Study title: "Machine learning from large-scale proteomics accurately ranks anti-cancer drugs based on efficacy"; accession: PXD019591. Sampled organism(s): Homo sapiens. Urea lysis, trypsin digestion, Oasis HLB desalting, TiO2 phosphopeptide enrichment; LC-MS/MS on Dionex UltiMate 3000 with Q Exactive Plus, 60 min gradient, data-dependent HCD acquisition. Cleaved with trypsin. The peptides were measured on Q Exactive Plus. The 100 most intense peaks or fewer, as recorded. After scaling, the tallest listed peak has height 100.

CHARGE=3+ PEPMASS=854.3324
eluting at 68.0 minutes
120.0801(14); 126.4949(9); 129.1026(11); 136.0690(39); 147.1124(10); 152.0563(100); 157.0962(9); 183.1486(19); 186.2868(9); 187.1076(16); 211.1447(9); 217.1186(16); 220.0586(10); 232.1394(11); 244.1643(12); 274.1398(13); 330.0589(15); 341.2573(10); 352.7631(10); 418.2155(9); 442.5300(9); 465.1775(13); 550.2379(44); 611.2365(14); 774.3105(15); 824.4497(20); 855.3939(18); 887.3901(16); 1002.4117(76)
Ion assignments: 232.1394 [y2], 418.2155 [y3], 550.2379 [b10^2], 611.2365 [b6], 774.3105 [b7], 887.3901 [b8], 1002.4117 [b9]
Assignment: HGSEEAYIDPIAMEY[Phospho]Y[Phospho]NWGR
ID confidence: high
Lower-ranked matches: none found
Modified residues: phosphorylation on Y15 and phosphorylation on Y16; Precursor mass error: -2.1 ppm; Share of listed intensity explained: 32%; Bond coverage: 7 of 19